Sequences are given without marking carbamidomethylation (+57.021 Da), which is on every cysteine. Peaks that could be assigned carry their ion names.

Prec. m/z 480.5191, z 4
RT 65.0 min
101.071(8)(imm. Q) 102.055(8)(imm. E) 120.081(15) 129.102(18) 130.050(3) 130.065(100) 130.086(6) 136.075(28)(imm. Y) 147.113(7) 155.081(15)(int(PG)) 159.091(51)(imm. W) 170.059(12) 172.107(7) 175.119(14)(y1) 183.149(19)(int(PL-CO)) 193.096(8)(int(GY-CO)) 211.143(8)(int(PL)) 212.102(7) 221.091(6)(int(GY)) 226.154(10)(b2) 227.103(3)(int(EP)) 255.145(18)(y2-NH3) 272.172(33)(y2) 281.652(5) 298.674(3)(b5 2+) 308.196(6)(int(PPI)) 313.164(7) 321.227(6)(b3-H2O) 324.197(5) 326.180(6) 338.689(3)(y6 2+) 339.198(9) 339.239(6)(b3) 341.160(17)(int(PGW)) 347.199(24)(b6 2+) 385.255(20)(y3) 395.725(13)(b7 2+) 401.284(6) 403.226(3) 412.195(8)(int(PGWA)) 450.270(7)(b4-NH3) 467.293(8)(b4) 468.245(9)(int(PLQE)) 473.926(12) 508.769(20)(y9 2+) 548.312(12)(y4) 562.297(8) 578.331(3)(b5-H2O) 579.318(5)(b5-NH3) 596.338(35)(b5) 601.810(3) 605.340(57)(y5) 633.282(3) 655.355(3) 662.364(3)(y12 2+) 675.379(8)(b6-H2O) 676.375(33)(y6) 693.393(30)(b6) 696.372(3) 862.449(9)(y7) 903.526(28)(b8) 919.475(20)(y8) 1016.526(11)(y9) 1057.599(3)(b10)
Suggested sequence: KPLQEPPIPGWAGYLPR
Probability correct: 99%
Mods: none
Calculated monoisotopic mass: 1918.0465 Da
Precursor error: +0.4 ppm
Bonds covered: 15 of 16
Protein: Sperm-associated microtubule inner protein 5 (SPMIP5, Q8WW14)
Organism: Homo sapiens
Residues the ladder does not order: K1-P2

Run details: Organism(s): Homo sapiens. Sample conditions: material: ejaculated spermatozoa. Protein cleavage by trypsin. The fragmentation method was HCD.